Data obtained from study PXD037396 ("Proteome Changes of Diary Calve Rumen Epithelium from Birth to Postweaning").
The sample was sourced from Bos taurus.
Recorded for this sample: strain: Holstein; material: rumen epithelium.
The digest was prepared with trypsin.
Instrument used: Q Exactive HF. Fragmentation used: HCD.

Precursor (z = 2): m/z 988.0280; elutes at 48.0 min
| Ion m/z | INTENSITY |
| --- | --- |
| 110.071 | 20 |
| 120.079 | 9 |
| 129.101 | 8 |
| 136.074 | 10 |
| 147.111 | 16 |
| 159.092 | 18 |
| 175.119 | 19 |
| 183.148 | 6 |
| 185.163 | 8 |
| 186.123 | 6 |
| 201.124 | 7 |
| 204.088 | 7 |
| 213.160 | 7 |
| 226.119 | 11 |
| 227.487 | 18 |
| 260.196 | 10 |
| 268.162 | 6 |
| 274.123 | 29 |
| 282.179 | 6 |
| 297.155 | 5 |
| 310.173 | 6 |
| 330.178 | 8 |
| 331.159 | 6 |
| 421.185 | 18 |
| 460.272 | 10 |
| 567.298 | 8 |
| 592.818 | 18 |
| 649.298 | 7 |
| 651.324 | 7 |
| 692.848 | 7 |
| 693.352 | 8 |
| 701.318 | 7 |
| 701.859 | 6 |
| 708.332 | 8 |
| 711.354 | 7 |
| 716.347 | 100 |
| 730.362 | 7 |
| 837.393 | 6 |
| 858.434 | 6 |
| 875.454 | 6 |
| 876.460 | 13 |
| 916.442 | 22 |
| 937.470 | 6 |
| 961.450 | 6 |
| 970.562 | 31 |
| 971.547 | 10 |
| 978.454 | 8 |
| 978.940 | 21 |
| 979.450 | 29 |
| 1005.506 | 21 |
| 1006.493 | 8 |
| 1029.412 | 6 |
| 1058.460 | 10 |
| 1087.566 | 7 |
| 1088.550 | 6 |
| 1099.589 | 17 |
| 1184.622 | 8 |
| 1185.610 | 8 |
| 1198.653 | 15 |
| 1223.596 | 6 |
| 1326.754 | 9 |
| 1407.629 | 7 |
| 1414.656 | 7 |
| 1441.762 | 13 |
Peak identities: {"y1": 147.111, "y2": 260.196, "y4": 460.272, "y9": 970.562, "y10": 1099.589, "y11": 1198.653, "y12": 1326.754, "y13": 1441.762, "b2": 274.123, "b3": 421.185, "b5": 649.298, "b7": 876.460, "b8": 1005.506, "b11^2+": 651.324, "b12^2+": 701.859, "b15^2+": 858.434, "y1-H2O": 129.101, "b12-H2O^2+": 692.848, "b12-NH3^2+": 693.352, "internal PQA": 297.155, "immonium F": 120.079}
Shortlist:
#1 LC(+57.02)FLDKVEPQATIAEIK - 99%
Modifications: carbamidomethylation on C2 | Chemical formula: C89H147N21O27S | Theoretical neutral mass: 1974.0496 Da | Backbone bonds with an ion: 12 of 16 | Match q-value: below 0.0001 | Order not shown by the fragments: L1-C2, P9-A11, A14-E15